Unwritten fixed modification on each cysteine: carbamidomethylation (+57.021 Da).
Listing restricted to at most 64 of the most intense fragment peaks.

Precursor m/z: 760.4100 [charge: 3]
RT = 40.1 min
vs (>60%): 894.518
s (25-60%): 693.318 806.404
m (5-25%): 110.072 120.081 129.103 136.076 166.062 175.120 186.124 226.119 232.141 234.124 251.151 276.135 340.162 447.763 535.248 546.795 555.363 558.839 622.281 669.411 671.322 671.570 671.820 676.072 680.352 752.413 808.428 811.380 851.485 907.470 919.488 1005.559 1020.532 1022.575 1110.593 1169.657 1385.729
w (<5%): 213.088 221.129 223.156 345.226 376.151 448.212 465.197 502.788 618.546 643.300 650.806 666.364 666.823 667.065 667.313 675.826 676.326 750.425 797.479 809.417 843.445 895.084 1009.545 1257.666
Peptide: GKPGAVNGAVGTTFQPQNPLLGR, probability 90%
Modifications: none; Mass error: -4.4 ppm; Bonds covered: 13 of 22; Organism: Homo sapiens; Measured neutral mass: 2278.208 Da; Order not shown by the fragments: G1-K2, G4-A9, G11-T12, P16-Q17, P19-L20
Fragment annotation:
m/z 175.12: y1
m/z 232.14: y2
m/z 345.23: y3
m/z 555.36: y5
m/z 669.41: y6
m/z 894.52: y8
m/z 447.76: y8^2
m/z 1022.58: y9
m/z 1169.66: y10
m/z 666.36: y20^3
m/z 186.12: b2
m/z 752.41: b9
m/z 851.49: b10
m/z 1009.55: b12
m/z 1110.59: b13
m/z 1257.67: b14
m/z 1385.73: b15
m/z 1005.56: y9-NH3
m/z 546.80: b13-H2O^2
m/z 226.12: int. QP
m/z 276.14: int. FQ
m/z 340.16: int. PQN
m/z 120.08: imm. F

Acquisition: The sample originates from Homo sapiens. Peptide fragmentation: HCD.